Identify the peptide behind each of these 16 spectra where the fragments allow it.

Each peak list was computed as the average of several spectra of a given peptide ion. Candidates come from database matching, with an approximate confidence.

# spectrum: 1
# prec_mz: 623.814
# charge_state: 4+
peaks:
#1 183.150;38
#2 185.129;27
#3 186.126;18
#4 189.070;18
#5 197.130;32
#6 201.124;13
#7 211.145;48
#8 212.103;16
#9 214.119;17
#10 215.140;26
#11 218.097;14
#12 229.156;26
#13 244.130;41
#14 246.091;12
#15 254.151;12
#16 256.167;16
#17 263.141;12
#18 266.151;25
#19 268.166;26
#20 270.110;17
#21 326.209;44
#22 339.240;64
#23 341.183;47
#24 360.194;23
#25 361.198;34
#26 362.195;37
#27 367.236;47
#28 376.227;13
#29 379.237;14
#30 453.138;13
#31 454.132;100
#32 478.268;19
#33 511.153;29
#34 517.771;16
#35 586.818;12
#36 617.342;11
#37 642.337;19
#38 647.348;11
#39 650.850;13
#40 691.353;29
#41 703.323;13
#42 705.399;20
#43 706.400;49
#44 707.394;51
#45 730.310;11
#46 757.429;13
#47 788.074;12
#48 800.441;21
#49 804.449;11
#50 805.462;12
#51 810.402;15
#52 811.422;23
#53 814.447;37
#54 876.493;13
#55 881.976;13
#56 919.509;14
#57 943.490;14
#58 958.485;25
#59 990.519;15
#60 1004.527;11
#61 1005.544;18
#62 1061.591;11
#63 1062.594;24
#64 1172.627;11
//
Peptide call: MPGDLSEYSVIQTKEPLDREGK
Match probability: 90%
Assigned peaks:
y2-H2O 186.13
y10 2+ 586.82
y11-NH3 2+ 642.34
y11 2+ 650.85
y12 2+ 707.39
b7 730.31
y14 2+ 800.44
y7 814.45
y15 2+ 881.98
y8 943.49
y10 1172.63

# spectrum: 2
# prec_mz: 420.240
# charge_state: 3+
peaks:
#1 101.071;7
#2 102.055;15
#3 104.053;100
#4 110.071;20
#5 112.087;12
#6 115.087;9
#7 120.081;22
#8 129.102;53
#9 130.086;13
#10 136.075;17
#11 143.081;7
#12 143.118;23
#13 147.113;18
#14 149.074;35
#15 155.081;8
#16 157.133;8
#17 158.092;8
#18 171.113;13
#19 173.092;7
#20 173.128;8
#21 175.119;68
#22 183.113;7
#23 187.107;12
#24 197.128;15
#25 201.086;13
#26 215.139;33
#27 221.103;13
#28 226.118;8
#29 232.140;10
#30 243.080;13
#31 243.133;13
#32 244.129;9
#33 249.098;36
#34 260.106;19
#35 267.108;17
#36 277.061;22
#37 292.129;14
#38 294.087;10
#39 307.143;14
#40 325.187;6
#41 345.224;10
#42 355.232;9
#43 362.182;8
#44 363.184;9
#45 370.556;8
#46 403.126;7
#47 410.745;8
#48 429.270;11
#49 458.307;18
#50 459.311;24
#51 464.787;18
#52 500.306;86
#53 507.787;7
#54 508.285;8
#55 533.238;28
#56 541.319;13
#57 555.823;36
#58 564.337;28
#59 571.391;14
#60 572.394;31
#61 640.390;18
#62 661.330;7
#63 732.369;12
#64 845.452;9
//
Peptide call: MQAATVVINRR
Match probability: 99%
Assigned peaks:
imm Q 101.07
imm M 104.05
imm R-NH3 112.09
y1-NH3 158.09
y1 175.12
int AAT-H2O 226.12
b2-NH3 243.08
int AAT 244.13
b2 260.11
y7 2+ 429.27
y8 2+ 464.79
y9 2+ 500.31
y4-NH3 541.32
y10-NH3 2+ 555.82
y10 2+ 564.34
y5-NH3 640.39

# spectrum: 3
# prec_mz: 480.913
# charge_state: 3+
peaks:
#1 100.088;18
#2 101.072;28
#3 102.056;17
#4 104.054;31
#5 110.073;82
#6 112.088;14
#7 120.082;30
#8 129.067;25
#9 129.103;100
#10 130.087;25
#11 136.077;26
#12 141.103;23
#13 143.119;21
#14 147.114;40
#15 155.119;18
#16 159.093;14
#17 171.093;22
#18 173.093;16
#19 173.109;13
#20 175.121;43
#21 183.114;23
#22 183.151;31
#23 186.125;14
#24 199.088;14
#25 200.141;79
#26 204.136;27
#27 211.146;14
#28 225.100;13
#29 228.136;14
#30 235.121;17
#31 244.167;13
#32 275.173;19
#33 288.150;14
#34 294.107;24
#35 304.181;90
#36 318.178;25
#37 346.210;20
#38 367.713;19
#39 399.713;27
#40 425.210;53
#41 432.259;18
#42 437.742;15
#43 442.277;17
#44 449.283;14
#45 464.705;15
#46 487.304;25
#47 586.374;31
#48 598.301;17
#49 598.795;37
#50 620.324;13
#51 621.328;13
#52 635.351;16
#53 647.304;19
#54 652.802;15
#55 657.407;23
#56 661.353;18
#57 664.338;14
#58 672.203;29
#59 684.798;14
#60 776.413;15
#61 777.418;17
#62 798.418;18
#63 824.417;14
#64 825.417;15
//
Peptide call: NLQTWHESVAAGK
Match probability: 99%
Assigned peaks:
imm Q 101.07
imm E 102.06
imm H 110.07
y1-H2O 129.10
y1-NH3 130.09
y1 147.11
imm W 159.09
y2-H2O 186.13
a2 200.14
y2 204.14
b2 228.14
y3 275.17
y4 346.21
y8 2+ 399.71
y11-H2O 2+ 598.30
y11-NH3 2+ 598.80
y7 661.35
y8 798.42

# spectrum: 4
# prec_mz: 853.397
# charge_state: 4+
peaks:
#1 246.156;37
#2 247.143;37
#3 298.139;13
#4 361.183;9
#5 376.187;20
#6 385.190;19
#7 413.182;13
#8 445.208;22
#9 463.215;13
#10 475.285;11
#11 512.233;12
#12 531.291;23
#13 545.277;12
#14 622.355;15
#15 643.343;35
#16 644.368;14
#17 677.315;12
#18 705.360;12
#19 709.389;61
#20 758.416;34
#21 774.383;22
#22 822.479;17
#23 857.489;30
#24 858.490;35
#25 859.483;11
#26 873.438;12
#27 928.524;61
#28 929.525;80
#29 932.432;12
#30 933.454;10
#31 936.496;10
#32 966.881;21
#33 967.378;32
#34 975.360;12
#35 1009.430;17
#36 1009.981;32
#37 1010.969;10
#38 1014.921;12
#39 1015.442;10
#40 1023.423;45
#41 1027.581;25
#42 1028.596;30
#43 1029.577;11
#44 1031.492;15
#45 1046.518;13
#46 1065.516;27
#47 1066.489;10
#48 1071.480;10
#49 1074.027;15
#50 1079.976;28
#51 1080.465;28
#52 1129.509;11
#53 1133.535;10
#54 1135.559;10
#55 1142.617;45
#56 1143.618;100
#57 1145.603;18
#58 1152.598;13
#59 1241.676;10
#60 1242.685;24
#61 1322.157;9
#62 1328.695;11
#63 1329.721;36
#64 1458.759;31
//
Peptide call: NDYDQTHTPMFHQMEGLIVDTN[+0.9840]ISFTNLK
Match probability: 55%
Other contenders: N[+0.9840]DYDQTHTPMFHQMEGLIVDTNISFTNLK (30%)
The fragments leave the site open.
Assigned peaks for the first candidate:
y4 475.29
y5 622.36
y6 709.39
y7 822.48
b16 2+ 966.88
b16 2+ isotope 967.38
b8 975.36
b17-NH3 2+ 1014.92
b17 2+ 1023.42
b18-NH3 2+ 1071.48
b18 2+ 1079.98
b18 2+ isotope 1080.47
b19 2+ 1129.51
y10-H2O 1135.56

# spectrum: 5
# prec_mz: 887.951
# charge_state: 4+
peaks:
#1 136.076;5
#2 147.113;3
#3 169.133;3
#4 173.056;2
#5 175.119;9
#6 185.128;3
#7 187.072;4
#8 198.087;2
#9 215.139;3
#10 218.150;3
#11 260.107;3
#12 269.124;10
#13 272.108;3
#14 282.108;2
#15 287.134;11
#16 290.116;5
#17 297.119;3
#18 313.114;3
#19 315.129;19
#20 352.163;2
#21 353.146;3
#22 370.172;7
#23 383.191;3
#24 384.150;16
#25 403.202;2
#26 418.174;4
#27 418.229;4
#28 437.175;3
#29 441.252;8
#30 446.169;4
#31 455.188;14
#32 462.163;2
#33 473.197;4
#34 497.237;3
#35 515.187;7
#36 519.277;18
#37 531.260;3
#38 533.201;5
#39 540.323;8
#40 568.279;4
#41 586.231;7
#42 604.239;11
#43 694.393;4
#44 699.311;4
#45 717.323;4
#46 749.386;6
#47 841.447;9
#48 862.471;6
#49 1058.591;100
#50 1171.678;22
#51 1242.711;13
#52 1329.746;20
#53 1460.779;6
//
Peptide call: NM[+15.9949]PNM[+15.9949]DGLELLKTIRADGAM[+15.9949]SALPVLMVTAEAK
Match probability: 90%
Assigned peaks:
y1 147.11
int DG 173.06
int AL 185.13
int AD 187.07
b2-CH4SO 198.09
int TI 215.14
y2 218.15
int ADGA 315.13
int MVTA 403.20
y4 418.23
int PVLM 441.25
y5 519.28
int PVLMV 540.32
y7 749.39
y8 862.47
y10 1058.59
y11 1171.68
y12 1242.71
y13 1329.75

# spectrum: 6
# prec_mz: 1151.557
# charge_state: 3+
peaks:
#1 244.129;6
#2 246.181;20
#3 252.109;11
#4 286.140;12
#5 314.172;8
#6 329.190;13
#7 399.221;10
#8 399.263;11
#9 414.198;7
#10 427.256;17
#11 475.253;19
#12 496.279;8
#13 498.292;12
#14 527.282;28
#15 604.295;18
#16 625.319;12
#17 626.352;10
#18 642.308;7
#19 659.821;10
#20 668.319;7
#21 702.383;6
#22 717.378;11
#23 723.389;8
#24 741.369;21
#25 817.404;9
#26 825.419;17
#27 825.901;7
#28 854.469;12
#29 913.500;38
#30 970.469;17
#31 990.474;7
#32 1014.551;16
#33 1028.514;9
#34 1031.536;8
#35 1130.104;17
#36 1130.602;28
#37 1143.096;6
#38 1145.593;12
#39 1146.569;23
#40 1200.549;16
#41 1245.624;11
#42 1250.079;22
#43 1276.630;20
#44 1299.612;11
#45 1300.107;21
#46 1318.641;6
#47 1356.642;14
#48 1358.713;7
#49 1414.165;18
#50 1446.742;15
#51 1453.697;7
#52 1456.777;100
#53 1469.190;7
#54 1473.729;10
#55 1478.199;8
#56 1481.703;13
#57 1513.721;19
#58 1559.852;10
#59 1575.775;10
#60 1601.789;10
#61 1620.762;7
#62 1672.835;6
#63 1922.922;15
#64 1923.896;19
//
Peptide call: NHGLSPRDPVMNYPAMAQDLVDTLDAQQIDK
Match probability: 90%
Assigned peaks:
y2-H2O 244.13
b2 252.11
b12 2+ 659.82
y6 702.38
b13 2+ 741.37
y7 817.40
b15 2+ 825.42
b18 2+ 990.47
y9 1031.54
y10 1146.57
y11 1245.62
b12 1318.64
y12 1358.71
a13 1453.70
y13 1473.73
b13 1481.70
y14 1601.79
y15 1672.84

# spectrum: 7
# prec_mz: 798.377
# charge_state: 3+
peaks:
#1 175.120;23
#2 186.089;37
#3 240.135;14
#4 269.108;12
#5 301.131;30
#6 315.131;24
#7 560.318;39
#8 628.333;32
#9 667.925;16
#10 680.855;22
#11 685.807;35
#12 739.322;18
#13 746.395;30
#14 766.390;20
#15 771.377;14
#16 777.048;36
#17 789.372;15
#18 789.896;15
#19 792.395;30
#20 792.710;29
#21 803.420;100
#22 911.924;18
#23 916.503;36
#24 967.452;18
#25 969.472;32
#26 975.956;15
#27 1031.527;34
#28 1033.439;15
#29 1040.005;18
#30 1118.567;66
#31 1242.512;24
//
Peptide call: NAEKQAM[+15.9949]EDNKSDIGWGSQIR
Match probability: 99%
Assigned peaks:
y1 175.12
b2 186.09
int GWG 301.13
b3 315.13
y5 560.32
y12 2+ 680.86
b13 2+ 739.32
y6 746.40
parent-CH4SO 3+ 777.05
parent-NH3 3+ 792.71
y7 803.42
y16 2+ 911.92
y8 916.50
y17-NH3 2+ 967.45
y17 2+ 975.96
y9 1031.53
b9 1033.44
y18 2+ 1040.01
y10 1118.57

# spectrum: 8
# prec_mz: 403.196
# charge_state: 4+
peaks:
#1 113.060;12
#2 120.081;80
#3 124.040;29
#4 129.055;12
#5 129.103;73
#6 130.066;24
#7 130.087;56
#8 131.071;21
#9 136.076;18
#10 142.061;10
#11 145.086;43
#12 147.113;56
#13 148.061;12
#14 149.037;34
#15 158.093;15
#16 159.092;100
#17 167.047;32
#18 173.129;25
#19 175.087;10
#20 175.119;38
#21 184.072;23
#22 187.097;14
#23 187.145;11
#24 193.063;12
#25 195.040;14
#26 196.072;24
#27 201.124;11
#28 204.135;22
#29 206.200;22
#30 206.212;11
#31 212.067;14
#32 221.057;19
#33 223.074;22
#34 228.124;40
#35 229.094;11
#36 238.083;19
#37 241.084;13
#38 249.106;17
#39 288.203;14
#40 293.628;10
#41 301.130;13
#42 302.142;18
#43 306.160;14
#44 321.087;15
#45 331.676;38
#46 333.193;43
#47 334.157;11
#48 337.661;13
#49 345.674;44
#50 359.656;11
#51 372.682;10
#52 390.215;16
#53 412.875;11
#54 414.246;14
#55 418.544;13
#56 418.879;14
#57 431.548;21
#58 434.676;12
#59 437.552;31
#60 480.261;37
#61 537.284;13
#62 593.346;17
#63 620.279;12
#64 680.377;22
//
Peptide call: NNAGGHANHSLFWKG
Match probability: 90%
Assigned peaks:
imm F 120.08
imm W 159.09
y3-NH3 2+ 187.10
y2 204.14
b2-NH3 212.07
b2 229.09
b8-H2O 2+ 359.66
y3 390.22
y11 3+ 418.54
y11 3+ isotope 418.88
y12 3+ 437.55
y4 537.28

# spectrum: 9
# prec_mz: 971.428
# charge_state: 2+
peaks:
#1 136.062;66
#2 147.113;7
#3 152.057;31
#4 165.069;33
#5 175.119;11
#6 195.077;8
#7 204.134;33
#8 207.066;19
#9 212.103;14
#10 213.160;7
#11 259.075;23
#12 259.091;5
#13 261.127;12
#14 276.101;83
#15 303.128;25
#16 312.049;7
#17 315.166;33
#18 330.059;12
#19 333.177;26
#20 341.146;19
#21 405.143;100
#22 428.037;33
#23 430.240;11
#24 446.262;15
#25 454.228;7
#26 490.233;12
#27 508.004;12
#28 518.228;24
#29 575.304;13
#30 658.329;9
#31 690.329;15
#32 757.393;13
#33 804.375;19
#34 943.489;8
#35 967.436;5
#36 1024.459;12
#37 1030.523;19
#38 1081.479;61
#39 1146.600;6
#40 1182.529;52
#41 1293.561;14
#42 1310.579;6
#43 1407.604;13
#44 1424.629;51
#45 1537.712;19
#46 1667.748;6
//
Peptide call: M[+15.9949]QEINQTGGYNDEIEGK
Match probability: 99%
Assigned peaks:
y1 147.11
y2 204.13
b2-CH4SO 212.10
b2-NH3 259.08
b2 276.10
y3-H2O 315.17
y3 333.18
b3-CH4SO 341.15
b3 405.14
y4 446.26
b4-CH4SO 454.23
a4 490.23
b4 518.23
y5 575.30
y6 690.33
y7 804.38
y8 967.44
y9 1024.46
y10 1081.48
y11 1182.53
y12-NH3 1293.56
y12 1310.58
y13-NH3 1407.60
y13 1424.63
y14 1537.71

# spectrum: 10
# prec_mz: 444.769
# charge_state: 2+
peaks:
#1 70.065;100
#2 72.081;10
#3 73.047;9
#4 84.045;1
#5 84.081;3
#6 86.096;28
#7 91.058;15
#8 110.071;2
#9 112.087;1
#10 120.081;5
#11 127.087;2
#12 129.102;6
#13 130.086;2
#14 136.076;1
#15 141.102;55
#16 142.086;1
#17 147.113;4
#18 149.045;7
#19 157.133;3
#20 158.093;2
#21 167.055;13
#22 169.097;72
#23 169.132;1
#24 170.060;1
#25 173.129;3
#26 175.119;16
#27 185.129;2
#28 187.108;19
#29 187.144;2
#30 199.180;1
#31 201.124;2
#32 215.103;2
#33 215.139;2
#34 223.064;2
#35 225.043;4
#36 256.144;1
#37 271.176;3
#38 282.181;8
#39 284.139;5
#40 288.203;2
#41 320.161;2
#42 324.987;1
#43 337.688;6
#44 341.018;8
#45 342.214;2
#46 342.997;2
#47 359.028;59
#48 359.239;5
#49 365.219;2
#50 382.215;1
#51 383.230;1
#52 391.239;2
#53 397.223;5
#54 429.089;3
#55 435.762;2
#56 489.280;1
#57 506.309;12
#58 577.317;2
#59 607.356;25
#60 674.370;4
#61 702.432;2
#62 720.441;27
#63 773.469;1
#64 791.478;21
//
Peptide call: PALTFALR
Match probability: 99%
Assigned peaks:
imm P 70.07
imm L/I 86.10
imm R-NH3 112.09
imm F 120.08
a2 141.10
int AL-CO 157.13
y1-NH3 158.09
b2 169.10
y1 175.12
int AL 185.13
int LT-CO 187.14
int LT 215.14
y2-NH3 271.18
b3 282.18
y2 288.20
int TFA 320.16
y3-NH3 342.21
y3 359.24
b4-H2O 365.22
b4 383.23
parent-H2O 2+ 435.76
y4-NH3 489.28
y4 506.31
y5 607.36
y6-H2O 702.43
y6 720.44
y7-H2O 773.47
y7 791.48

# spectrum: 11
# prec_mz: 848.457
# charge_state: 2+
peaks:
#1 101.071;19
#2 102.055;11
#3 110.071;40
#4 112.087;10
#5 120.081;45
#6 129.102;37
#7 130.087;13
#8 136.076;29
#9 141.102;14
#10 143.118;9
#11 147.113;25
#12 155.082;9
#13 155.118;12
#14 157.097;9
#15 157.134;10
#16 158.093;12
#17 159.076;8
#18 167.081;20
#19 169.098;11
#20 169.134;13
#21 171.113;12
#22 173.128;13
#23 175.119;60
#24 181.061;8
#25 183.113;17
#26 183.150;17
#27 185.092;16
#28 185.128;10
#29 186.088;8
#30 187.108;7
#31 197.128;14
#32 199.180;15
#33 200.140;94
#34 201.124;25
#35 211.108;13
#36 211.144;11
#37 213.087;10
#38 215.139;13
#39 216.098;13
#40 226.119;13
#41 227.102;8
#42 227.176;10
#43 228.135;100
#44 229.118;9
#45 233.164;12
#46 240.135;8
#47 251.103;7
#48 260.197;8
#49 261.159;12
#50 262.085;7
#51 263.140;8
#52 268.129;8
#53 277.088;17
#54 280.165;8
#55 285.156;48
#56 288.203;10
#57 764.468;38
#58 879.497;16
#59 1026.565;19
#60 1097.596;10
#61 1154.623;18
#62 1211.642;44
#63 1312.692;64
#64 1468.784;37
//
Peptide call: NIGVTGGAFDSYLLLR
Match probability: 99%
Assigned peaks:
imm R-NH3 112.09
imm F 120.08
int GV-CO 129.10
imm Y 136.08
int IG-CO 143.12
int GV 157.10
y1-NH3 158.09
int TG 159.08
int IG 171.11
int VT-CO 173.13
y1 175.12
int VT-H2O 183.11
int GGA 186.09
int LL-CO 199.18
a2 200.14
int VT 201.12
b2-NH3 211.11
int TGG 216.10
int LL 227.18
b2 228.14
int SY 251.10
b3-NH3 268.13
b3 285.16
y2 288.20
y6 764.47
y7 879.50
y8 1026.57
y9 1097.60
y10 1154.62
y11 1211.64
y12 1312.69
y14 1468.78

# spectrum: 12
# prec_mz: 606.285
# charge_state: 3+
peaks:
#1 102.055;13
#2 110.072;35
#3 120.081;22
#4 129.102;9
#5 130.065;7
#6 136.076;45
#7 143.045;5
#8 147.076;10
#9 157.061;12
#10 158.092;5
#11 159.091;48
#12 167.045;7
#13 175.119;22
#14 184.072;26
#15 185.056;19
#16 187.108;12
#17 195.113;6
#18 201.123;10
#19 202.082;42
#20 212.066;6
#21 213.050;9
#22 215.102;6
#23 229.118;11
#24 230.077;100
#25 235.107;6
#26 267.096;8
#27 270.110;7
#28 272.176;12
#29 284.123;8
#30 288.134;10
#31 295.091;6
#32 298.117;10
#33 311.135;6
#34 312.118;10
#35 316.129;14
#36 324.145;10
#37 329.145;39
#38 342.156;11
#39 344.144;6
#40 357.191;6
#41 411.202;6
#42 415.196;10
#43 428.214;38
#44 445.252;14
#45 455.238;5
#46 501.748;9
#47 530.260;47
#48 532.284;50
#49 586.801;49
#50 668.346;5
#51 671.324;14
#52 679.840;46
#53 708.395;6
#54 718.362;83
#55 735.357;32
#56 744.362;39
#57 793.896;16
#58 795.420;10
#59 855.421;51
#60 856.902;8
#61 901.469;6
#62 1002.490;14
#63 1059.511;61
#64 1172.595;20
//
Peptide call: N[+0.9840]DVEWLGFHWSGNVR
Match probability: 99%
Assigned peaks:
imm E 102.06
imm H 110.07
imm F 120.08
y1-NH3 158.09
imm W 159.09
y1 175.12
int DV-CO 187.11
int VE-CO 201.12
b2-H2O 213.05
int DV 215.10
int VE 229.12
int EW-CO 288.13
int EW-H2O 298.12
b3-H2O 312.12
int EW 316.13
int HW 324.15
int GFH 342.16
int DVE 344.14
int WLG 357.19
int VEW 415.20
y7 2+ 428.21
y4 445.25
int LGFH 455.24
y8 2+ 501.75
y9 2+ 530.26
y5 532.28
y10 2+ 586.80
y11-NH3 2+ 671.32
y11 2+ 679.84
y6 718.36
y12-H2O 2+ 735.36
y12 2+ 744.36
y13 2+ 793.90
y7 855.42
y8 1002.49
y9 1059.51
y10 1172.60

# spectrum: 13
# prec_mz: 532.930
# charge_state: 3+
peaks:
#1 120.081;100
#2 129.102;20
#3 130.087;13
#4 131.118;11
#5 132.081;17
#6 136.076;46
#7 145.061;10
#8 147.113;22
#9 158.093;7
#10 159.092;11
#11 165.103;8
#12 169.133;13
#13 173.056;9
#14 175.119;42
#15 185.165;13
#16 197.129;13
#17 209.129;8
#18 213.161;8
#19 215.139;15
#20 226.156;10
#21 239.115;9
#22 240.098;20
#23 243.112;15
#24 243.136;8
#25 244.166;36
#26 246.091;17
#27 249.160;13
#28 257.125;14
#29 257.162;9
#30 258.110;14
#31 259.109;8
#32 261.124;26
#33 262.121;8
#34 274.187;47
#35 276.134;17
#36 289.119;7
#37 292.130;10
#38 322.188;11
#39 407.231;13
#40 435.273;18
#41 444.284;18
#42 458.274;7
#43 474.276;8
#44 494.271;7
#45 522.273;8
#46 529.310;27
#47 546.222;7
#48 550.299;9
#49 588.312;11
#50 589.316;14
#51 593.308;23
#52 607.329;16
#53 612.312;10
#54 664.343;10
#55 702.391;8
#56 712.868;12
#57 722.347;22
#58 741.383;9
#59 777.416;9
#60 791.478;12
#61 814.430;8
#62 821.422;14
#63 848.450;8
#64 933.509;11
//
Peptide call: N[+0.9840]GSYRPVGTNDLFR
Match probability: 99%
Assigned peaks:
imm F 120.08
imm Y 136.08
a2 145.06
y1-NH3 158.09
b2 173.06
y1 175.12
y2 322.19
y3 435.27
y4 550.30
y5 664.34
y12 2+ 712.87
y13 2+ 741.38

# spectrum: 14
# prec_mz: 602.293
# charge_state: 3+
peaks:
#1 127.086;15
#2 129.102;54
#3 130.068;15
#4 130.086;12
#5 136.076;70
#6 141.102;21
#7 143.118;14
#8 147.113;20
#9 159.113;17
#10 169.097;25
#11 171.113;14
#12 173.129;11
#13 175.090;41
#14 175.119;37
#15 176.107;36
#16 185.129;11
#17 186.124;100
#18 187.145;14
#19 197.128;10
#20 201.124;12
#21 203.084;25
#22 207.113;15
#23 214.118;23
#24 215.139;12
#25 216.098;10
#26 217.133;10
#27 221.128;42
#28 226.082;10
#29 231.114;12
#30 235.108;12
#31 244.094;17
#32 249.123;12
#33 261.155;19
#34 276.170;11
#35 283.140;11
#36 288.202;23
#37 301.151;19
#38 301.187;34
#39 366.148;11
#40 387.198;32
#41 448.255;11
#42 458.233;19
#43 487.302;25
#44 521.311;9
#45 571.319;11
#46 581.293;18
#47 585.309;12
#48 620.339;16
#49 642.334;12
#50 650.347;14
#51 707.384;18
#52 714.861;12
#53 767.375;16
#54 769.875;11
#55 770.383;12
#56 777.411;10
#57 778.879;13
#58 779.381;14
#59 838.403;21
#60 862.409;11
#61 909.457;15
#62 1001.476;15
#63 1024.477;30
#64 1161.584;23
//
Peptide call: NVSVN[+0.9840]EPFFQGHFPGK
Match probability: 99%
Assigned peaks:
y1-H2O 129.10
y1-NH3 130.09
y1 147.11
a2 186.12
b2 214.12
b3-H2O 283.14
b3 301.15
y3 301.19
y4 448.26
y10 2+ 581.29
y5 585.31
y6 642.33
y10 1161.58

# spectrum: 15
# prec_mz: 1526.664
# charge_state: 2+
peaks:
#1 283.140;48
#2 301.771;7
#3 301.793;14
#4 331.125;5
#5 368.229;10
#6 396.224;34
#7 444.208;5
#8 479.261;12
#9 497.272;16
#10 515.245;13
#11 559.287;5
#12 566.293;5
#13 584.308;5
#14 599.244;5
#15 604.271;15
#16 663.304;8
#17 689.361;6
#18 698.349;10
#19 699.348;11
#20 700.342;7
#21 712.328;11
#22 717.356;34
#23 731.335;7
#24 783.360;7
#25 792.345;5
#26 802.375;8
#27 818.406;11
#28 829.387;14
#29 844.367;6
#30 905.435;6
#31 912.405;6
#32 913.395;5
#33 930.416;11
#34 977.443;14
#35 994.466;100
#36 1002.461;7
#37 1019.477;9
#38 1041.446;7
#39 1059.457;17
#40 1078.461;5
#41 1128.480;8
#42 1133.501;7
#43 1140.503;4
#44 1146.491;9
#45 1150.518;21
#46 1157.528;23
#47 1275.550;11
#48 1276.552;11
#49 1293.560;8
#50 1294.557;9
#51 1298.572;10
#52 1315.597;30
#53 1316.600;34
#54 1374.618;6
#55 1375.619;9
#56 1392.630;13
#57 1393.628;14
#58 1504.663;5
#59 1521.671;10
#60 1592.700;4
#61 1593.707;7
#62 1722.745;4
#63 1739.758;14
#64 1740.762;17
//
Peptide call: N[+0.9840]AGISASQAEESAANADTSAGEASESARQAAE
Match probability: 60%
Other contenders: anything else (40%)
Assigned peaks:
b5 444.21
b6 515.25
b8-H2O 712.33
b9-H2O 783.36
b10-H2O 912.41
b10-NH3 913.40
b10 930.42
y10 1019.48
b11-H2O 1041.45
b11 1059.46
b12-H2O 1128.48
b12 1146.49

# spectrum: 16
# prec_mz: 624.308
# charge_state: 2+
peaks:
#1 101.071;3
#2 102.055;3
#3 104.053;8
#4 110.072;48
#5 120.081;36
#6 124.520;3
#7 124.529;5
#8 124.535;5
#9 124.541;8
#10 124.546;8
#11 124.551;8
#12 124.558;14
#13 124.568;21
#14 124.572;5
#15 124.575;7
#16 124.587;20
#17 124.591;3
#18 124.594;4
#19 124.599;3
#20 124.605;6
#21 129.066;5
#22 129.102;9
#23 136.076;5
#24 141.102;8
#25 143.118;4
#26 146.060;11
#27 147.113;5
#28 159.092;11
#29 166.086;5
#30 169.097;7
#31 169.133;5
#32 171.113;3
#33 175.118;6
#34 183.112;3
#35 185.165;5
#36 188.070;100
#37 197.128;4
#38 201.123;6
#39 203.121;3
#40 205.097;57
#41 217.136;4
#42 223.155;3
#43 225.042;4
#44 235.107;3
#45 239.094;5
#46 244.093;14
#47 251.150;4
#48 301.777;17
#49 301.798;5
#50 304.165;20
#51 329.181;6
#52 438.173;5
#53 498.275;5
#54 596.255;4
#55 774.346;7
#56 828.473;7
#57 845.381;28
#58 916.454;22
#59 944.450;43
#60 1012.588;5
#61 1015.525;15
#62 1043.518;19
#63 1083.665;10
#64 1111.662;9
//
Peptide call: MVEREEAVVW
Match probability: 90%
Assigned peaks:
imm E 102.06
imm M 104.05
imm W 159.09
a2 203.12
y1 205.10
y2 304.17
b6 774.35
b7 845.38
a8 916.45
b8 944.45
a9 1015.53
b9 1043.52

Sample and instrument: Material from Escherichia coli was analysed. Acquired with HCD fragmentation.